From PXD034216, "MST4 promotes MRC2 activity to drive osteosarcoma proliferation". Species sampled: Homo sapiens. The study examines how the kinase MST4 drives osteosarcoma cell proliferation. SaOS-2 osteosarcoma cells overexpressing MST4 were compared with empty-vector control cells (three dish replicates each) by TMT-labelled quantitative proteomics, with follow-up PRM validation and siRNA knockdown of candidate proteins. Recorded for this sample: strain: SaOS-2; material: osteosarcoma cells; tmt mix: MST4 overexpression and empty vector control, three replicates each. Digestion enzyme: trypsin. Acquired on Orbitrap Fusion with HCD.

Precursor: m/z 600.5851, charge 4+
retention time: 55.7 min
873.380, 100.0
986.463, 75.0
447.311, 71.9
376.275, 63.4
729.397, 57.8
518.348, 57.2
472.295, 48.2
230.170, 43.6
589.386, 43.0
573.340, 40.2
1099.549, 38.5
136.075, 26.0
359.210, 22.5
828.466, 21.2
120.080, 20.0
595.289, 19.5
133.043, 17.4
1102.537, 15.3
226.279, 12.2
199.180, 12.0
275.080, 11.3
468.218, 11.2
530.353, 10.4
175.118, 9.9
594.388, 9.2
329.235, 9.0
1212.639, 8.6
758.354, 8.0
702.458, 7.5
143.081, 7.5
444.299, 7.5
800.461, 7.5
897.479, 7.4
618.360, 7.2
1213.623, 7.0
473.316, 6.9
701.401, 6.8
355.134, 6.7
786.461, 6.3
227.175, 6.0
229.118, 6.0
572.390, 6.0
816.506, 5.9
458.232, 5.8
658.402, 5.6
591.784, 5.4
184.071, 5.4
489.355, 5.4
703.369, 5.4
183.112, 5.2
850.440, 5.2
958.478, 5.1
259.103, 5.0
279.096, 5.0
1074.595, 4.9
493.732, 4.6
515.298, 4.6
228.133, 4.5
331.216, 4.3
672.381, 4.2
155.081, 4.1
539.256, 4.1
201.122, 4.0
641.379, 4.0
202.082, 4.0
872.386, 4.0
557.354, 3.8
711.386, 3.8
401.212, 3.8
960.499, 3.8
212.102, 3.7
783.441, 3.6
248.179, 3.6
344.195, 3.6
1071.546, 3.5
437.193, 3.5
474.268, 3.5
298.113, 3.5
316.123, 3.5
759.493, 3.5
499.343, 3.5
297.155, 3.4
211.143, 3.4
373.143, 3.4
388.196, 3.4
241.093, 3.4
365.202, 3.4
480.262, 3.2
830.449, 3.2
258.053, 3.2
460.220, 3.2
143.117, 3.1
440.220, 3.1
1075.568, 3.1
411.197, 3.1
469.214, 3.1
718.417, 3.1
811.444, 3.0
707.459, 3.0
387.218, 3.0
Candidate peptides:
1) (+229.16)-SYDYDLIIIGGGSGGLAAAK(+229.16) - 99%
Modifications: a TMT 6/10/11-plex tag on the N-terminus and a TMT 6/10/11-plex tag on K20
Theoretical neutral mass: 2398.3150 Da
Matched intensity: 53%
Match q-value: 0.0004
Protein's organism: Homo sapiens
Precursor neutral mass: 2398.311 Da
Matched peaks: immonium Y (136.075), internal AA (143.081), internal GGS-H2O (184.071), internal LI-CO (199.180), internal DL-CO (201.122), internal GGS (202.082), internal LI (227.175), internal IGG (228.133), internal DL (229.118), tag ion (230.170), internal GGGS (259.103), internal YD (279.096), y1+ (376.275), y2+ (447.311), b2+ (480.262), y3+ (518.348), y4+ (589.386), b3+ (595.289), b4+ (758.354), y6+ (759.493), y7+ (816.506), b5+ (873.380), b6+ (986.463), a7+ (1071.546), y11+ (1074.595), b7+ (1099.549), b8+ (1212.639)